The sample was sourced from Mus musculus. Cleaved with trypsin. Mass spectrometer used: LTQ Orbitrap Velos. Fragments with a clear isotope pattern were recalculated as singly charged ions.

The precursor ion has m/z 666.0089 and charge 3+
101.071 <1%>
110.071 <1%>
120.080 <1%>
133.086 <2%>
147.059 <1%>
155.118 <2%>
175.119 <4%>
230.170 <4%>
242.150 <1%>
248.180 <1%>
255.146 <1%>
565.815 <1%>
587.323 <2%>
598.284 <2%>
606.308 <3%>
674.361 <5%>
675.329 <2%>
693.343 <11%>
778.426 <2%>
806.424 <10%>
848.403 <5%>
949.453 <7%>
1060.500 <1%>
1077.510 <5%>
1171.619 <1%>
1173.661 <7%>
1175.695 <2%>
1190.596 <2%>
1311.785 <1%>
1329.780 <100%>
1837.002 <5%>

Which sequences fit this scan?
[TMT6plex]-DFNSIIQTC[Propionamide]SGNIQR
Probability correct: 0.99
Close rivals: -

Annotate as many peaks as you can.
101.071 is immonium Q, 120.080 is immonium F, 175.119 is y1+, 230.170 is intact tag, 587.323 is y5+, 606.308 is b3+, 674.361 is y6+, 675.329 is b4-H2O+, 693.343 is b4+, 778.426 is a5+, 806.424 is b5+, 848.403 is y7+, 949.453 is y8+, 1077.510 is y9+, 1190.596 is y10+